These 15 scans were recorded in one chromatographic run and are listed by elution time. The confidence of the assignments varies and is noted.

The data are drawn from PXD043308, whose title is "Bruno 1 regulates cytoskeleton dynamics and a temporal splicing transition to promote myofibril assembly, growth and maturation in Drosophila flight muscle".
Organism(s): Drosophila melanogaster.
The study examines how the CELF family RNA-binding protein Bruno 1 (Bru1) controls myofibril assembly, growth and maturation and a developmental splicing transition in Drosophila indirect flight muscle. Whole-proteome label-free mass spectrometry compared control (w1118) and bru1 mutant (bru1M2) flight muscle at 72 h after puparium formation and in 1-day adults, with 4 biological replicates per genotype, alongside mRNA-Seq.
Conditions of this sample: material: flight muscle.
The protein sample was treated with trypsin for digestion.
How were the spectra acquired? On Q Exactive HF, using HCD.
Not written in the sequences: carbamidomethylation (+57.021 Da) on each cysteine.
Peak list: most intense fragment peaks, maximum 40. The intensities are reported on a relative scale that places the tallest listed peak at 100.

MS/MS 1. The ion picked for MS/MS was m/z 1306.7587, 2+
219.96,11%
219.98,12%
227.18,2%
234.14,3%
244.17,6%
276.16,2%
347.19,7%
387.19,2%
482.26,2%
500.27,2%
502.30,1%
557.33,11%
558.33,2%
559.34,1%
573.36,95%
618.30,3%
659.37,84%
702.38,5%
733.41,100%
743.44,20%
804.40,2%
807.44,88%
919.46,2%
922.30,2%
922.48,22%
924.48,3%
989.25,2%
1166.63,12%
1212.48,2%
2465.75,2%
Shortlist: not identified
Precursor neutral mass: 2611.503 Da

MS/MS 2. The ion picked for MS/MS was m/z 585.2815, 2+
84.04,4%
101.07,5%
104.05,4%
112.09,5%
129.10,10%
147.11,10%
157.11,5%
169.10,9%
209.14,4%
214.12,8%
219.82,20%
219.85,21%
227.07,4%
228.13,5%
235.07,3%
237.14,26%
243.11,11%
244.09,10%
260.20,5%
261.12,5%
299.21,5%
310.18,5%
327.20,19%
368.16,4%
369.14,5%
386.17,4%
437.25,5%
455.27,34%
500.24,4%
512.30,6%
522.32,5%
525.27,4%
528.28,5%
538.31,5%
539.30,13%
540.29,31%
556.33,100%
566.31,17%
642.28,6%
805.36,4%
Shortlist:
- QEQQQPAVQN, probability 65%
Precursor neutral mass: 1168.548 Da
Assignments: 243.11 is y2-H2O; 244.09 is y2-NH3; 642.28 is b5; 101.07 is a1; 369.14 is b3-NH3; 261.12 is y2; 528.28 is y5; 386.17 is b3; 368.16 is b3-H2O; 84.04 is immonium E-H2O

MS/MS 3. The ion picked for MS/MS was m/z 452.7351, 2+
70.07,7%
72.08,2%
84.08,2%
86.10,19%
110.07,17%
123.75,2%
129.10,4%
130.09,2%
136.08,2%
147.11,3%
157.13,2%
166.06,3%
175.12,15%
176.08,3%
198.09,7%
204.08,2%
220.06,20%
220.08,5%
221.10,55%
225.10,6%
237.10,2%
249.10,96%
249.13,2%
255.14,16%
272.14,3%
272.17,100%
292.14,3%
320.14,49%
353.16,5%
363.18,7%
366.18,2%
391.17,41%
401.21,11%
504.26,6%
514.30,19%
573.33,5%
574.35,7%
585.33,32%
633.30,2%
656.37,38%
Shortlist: not identified
Precursor neutral mass: 903.456 Da

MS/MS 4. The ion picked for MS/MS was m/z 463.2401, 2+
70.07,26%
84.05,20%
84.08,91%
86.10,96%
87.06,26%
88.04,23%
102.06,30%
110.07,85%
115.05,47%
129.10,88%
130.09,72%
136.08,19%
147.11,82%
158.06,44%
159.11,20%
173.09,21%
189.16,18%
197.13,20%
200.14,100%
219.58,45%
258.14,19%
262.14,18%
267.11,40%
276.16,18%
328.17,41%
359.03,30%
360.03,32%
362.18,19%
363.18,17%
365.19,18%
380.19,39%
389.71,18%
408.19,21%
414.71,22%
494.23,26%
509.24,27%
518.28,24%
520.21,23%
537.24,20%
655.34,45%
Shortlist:
- YPFELEK, probability 40%
- YKDELEK isolated at M+1, probability 10%
- EFLM[+15.9949]LEK, probability 5%
More than one sequence is compatible with the scan.
Precursor neutral mass: 924.466 Da
Assignments (best match): 86.10 is immonium L/I; 84.08 is immonium K-NH3; 129.10 is y1-H2O; 147.11 is y1; 130.09 is y1-NH3; 380.19 is a3; 102.06 is immonium E; 509.24 is a4; 70.07 is immonium P; 518.28 is y4; 408.19 is b3; 84.05 is immonium E-H2O; 537.24 is b4; 258.14 is y2-H2O; 136.08 is immonium Y; 276.16 is y2

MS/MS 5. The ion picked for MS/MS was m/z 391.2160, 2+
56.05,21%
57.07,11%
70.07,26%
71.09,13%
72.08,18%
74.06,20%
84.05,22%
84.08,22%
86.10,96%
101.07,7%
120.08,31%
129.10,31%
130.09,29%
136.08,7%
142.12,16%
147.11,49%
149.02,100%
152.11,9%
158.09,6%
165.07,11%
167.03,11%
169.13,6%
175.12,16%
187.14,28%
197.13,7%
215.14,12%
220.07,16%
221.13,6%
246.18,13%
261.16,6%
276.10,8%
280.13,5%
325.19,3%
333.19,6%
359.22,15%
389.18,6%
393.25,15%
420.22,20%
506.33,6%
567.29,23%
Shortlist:
- LTFSSAR, probability 80%
Precursor neutral mass: 780.417 Da
Assignments: 86.10 is immonium L/I; 120.08 is immonium F; 187.14 is a2; 567.29 is y5; 420.22 is y4; 74.06 is immonium T; 175.12 is y1; 215.14 is b2; 197.13 is b2-H2O; 333.19 is y3; 158.09 is y1-NH3

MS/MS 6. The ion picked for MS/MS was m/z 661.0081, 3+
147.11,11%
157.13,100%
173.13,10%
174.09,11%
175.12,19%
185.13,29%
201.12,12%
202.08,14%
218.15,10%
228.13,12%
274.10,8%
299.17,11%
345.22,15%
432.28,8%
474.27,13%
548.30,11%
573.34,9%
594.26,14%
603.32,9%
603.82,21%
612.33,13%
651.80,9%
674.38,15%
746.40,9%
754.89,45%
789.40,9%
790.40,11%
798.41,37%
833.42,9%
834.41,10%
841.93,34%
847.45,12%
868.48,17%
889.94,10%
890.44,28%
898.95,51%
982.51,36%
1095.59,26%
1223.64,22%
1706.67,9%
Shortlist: no reliable match
Precursor neutral mass: 1980.002 Da

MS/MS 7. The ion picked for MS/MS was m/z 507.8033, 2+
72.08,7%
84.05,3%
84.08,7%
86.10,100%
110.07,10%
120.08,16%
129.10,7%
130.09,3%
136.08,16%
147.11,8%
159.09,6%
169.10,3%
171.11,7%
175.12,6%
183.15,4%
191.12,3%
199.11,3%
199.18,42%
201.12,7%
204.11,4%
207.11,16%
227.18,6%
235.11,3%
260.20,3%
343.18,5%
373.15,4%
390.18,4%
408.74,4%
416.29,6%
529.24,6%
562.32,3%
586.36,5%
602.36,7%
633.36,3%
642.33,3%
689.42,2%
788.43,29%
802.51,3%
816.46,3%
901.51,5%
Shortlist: no peptide assigned
Precursor neutral mass: 1013.592 Da

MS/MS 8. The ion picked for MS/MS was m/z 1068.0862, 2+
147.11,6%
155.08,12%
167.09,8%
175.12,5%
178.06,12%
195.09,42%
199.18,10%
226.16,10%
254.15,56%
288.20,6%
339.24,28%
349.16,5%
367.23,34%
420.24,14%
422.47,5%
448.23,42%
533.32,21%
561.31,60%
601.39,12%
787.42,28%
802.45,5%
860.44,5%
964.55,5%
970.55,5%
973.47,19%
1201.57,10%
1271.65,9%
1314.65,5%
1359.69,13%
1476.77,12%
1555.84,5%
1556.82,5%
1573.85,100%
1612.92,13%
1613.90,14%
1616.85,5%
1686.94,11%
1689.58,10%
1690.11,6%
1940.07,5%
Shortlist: not identified
Precursor neutral mass: 2134.158 Da

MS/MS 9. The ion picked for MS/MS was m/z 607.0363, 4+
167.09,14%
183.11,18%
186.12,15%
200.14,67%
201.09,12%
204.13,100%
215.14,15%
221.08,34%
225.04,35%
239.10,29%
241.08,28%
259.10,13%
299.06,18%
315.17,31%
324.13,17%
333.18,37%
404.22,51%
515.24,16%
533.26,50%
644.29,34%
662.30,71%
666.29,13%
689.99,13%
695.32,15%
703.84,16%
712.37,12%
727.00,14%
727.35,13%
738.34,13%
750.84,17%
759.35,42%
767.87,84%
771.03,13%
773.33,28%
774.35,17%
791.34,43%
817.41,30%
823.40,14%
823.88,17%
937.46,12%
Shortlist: not identified
Precursor neutral mass: 2424.116 Da

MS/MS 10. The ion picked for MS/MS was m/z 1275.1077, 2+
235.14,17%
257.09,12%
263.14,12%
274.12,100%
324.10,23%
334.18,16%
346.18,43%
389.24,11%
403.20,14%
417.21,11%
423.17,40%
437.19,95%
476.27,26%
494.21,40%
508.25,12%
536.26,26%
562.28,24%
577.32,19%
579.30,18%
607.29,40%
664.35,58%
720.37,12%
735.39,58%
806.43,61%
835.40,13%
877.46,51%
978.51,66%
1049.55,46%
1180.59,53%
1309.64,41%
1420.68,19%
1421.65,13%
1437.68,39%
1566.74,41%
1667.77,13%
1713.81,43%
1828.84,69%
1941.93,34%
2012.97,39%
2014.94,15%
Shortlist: unassigned
Precursor neutral mass: 2548.201 Da
Some peaks fit a peptide that may have been co-isolated: LCYVALDFEQEMATAAASTSLEK/2 at m/z 1274.60, with 274.12 is b2; 389.24 is y3; 437.19 is b3; 476.27 is y4; 536.26 is b4; 577.32 is y5; 607.29 is b5; 664.35 is y6; 735.39 is y7; 806.43 is y8; 877.46 is y9; 978.51 is y10; 1049.55 is y11; 1180.59 is y12; 1566.74 is y15; 1713.81 is y16

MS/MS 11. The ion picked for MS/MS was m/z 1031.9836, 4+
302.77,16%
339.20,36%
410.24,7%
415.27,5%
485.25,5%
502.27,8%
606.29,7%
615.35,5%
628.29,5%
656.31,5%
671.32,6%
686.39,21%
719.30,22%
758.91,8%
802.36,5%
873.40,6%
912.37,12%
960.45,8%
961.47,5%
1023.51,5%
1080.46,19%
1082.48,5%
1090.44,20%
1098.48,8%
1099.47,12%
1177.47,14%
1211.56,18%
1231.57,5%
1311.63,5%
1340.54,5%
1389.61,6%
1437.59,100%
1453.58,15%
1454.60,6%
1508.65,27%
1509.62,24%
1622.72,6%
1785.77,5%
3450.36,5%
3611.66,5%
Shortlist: no peptide assigned
Precursor neutral mass: 4123.905 Da

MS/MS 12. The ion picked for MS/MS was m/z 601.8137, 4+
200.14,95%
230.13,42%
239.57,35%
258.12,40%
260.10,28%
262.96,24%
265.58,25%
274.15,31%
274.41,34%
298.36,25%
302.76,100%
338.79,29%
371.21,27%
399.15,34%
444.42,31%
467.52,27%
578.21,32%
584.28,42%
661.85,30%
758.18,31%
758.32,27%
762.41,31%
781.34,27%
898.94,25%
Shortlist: none found
Precursor neutral mass: 2403.226 Da

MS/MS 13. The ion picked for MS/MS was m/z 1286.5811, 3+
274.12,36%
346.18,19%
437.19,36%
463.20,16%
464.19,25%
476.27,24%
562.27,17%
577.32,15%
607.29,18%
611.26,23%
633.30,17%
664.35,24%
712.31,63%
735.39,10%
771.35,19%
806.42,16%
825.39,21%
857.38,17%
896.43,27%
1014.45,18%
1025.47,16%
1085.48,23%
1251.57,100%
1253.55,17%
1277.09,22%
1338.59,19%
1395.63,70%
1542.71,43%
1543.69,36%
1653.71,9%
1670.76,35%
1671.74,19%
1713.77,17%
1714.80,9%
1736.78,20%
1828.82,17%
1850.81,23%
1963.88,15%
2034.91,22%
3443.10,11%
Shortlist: no reliable match
Precursor neutral mass: 3856.721 Da

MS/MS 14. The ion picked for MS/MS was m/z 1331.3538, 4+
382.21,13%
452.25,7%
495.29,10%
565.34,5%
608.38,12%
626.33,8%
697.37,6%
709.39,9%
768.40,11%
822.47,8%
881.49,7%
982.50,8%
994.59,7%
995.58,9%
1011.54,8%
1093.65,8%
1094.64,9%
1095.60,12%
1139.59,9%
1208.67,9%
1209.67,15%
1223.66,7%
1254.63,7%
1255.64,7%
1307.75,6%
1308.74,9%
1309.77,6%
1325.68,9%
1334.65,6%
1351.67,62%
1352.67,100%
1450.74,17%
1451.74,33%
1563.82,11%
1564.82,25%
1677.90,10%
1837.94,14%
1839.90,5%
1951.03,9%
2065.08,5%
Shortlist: none found
Precursor neutral mass: 5321.386 Da

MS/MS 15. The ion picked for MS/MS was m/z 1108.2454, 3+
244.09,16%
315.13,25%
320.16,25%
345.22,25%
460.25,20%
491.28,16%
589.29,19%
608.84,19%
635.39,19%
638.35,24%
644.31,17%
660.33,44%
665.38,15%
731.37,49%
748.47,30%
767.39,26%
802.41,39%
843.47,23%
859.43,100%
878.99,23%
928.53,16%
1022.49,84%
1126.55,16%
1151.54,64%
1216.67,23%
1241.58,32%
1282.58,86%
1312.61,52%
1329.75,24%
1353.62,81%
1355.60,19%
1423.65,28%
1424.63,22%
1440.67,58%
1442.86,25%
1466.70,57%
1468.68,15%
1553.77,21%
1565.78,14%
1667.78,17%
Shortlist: no peptide assigned
Precursor neutral mass: 3321.714 Da
Some peaks fit a peptide that may have been co-isolated: ILGTHIIGPGAGELINEAVLAMEYGAAAEDVAR/3 at m/z 1107.91, with 345.22 is y3; 460.25 is y4; 589.29 is y5; 635.39 is b6; 660.33 is y6; 731.37 is y7; 748.47 is b7; 802.41 is y8; 859.43 is y9; 1022.49 is y10; 1151.54 is y11; 1216.67 is b13; 1282.58 is y12; 1329.75 is b14; 1353.62 is y13; 1466.70 is y14